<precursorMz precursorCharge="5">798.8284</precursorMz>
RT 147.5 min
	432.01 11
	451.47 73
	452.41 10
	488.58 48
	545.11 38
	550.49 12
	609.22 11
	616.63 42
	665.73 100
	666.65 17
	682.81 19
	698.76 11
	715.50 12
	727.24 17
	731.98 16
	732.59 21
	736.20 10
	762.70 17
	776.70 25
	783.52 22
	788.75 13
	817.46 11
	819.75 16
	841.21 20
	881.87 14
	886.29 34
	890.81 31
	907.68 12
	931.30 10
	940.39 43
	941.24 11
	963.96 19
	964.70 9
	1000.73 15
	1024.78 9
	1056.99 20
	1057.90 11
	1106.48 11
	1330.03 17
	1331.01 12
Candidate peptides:
  [TMTpro]-STLQQLLQLPQGEEEIPEQIANTETTEDVK[TMTpro]	tentative
Identified fragments:
m/z 451.47: y(1)
m/z 550.49: y(2)
m/z 665.73: y(3)
m/z 940.39: y(14)²⁺
m/z 432.01: b(5)²⁺
m/z 488.58: b(6)²⁺
m/z 545.11: b(7)²⁺
m/z 609.22: b(8)²⁺
m/z 1330.03: b(9)
m/z 1056.99: b(16)²⁺
m/z 452.41: y(1)+i
m/z 666.65: y(3)+i
m/z 1331.01: b(9)+i

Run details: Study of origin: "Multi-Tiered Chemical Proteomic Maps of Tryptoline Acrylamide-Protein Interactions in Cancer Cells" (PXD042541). Sample: Homo sapiens. Sample conditions: strain: Ramos; material: cells. The digest was prepared with trypsin. The fragmentation method was CID. Fragments were measured at unit resolution, so match them within 0.5 m/z.